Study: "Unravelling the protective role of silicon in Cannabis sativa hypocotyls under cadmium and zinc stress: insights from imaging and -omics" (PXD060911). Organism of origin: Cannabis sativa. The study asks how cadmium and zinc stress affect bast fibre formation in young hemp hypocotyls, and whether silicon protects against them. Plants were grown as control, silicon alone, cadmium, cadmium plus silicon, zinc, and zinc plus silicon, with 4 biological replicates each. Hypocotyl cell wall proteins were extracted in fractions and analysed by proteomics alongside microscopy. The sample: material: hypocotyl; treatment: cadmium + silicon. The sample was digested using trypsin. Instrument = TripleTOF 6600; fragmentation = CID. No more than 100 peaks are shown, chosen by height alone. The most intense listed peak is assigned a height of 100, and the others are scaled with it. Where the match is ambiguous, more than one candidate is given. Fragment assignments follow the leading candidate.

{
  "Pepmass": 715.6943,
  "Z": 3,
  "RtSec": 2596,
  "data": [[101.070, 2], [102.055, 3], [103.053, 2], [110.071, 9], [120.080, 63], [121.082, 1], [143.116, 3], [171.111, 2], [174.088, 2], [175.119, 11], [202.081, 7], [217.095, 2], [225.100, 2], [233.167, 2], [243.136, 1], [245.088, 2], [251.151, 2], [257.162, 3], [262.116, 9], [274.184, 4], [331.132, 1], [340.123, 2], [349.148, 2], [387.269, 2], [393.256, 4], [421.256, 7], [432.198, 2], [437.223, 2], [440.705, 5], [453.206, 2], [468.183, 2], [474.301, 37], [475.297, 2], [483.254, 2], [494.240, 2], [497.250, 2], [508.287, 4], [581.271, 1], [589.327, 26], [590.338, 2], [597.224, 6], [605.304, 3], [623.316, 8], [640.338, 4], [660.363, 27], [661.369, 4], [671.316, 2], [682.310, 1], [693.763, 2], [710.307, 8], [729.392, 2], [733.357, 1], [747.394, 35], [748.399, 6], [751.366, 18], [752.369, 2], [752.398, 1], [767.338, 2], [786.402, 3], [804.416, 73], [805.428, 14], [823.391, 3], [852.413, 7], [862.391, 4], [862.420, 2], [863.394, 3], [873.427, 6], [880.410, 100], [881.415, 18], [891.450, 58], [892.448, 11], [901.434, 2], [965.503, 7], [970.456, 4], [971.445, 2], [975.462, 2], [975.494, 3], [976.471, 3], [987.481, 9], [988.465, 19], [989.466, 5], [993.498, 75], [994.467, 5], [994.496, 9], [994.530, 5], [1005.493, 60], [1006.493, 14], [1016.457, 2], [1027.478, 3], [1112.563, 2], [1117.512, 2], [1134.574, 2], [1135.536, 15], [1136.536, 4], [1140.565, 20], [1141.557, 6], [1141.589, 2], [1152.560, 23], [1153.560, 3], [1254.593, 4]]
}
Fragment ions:
  101.07 imm Q
  102.06 imm E
  110.07 imm H
  120.08 imm F
  121.08 imm F+i
  143.12 a2
  171.11 b2
  174.09 internal NS-CO
  175.12 y1
  202.08 internal NS
  251.15 internal LH
  257.16 y2-NH3
  262.12 internal FN
  274.18 y2
  340.12 internal HSD
  349.15 internal FNS
  387.27 y3
  393.26 a4
  421.26 b4
  432.20 b8-NH3²⁺
  437.22 y9-H2O²⁺
  440.71 b8²⁺
  453.21 internal LHSD
  468.18 internal HSDQ
  474.30 y4
  494.24 y10-H2O²⁺
  497.25 b9²⁺
  508.29 b5
  589.33 y5
  605.30 b6-H2O
  623.32 b6
  660.36 y6
  661.37 y6+i
  671.32 b12²⁺
  729.39 y7-H2O
  733.36 b7-H2O
  747.39 y7
  748.40 y7+i
  751.37 b7
  752.37 b7+i
  786.40 y8-H2O
  804.42 y8
  852.41 a8
  862.39 b8-H2O
  863.39 b8-H2O+i
  873.43 y9-H2O
  880.41 b8
  881.42 b8+i
  891.45 y9
  892.45 y9+i
  965.50 a9
  975.49 b9-H2O
  976.47 b9-NH3
  987.48 y10-H2O
  988.47 y10-NH3
  989.47 y10-NH3+i
  993.50 b9
  994.50 b9+i
  1005.49 y10
  1006.49 y10+i
  1112.56 a10
  1135.54 y11-NH3
  1136.54 y11-NH3+i
  1140.57 b10
  1152.56 y11
  1153.56 y11+i
  1254.59 b11
Proposed sequence: GLLHSDQELFNSGSADSIVR
Confidence: high
Mods: none | Chemical formula: C91H145N27O33 | Precursor mass error: +5.2 ppm | Bond coverage: 17 of 19 | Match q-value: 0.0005 | Residues whose order the peaks leave open: G1-L2, L3-H4